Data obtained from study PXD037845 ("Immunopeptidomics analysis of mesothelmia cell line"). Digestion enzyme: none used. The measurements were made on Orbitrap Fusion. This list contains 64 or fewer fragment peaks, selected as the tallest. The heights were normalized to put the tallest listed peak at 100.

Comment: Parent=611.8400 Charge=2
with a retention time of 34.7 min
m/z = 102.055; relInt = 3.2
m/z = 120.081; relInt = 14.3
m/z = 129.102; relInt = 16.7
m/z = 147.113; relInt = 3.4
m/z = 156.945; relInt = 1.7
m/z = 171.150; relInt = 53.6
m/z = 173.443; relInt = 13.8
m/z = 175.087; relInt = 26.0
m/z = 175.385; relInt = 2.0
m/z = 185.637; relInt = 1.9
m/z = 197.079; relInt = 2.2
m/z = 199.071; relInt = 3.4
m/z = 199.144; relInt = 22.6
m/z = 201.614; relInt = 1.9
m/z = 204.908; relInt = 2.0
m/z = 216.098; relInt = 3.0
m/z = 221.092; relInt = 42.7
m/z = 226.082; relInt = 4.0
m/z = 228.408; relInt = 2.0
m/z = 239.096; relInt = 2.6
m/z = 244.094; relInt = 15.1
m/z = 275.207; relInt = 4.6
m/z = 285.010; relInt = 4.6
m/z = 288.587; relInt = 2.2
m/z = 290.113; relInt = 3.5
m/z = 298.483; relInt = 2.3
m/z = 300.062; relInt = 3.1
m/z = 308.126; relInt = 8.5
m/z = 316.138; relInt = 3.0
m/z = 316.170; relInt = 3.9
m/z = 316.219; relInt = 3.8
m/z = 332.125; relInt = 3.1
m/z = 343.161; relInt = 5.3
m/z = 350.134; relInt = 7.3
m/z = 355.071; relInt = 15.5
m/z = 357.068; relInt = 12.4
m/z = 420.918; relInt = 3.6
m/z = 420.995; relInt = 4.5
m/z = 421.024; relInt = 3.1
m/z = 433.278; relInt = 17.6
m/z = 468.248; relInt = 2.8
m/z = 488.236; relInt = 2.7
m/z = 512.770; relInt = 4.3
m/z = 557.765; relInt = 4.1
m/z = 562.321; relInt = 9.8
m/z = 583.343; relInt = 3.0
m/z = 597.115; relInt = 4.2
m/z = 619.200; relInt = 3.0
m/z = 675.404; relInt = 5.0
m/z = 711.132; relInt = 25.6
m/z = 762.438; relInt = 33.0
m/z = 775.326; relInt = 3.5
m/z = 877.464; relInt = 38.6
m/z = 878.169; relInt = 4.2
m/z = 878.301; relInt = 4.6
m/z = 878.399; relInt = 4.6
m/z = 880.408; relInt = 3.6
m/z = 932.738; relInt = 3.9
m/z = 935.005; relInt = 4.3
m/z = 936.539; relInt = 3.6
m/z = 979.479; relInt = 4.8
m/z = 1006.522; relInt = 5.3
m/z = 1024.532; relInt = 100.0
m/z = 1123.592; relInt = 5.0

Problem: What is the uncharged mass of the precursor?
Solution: Applying (m/z − 1.00728) × 2 yields 1221.665 Da.

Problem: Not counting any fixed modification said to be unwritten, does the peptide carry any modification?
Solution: No, none.

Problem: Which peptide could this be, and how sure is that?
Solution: VVFDSIESAKK
Reliability: very strong

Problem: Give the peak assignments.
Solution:
m/z 1024.532: y9
m/z 171.150: a2
m/z 877.464: y8
m/z 762.438: y7
m/z 199.144: b2
m/z 433.278: y4
m/z 129.102: y1-H2O
m/z 120.081: Imm-F
m/z 562.321: y5
m/z 350.134: int FDS
m/z 1006.522: y9-H2O
m/z 1123.592: y10
m/z 675.404: y6
m/z 275.207: y2
m/z 512.770: y9²⁺
m/z 147.113: y1
m/z 102.055: Imm-E
m/z 332.125: int FDS-H2O

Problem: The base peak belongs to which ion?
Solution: The signal at m/z 1024.532 is annotated y9: the last 9 residues (FDSIESAKK), charge 1+.

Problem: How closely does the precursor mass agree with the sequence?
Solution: Using the theoretical m/z of 611.8375, one obtains an error of +4.0 ppm.

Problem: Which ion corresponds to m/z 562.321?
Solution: m/z 562.321 is y5: the last 5 residues (ESAKK), charge 1+.

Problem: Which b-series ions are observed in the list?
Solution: b2.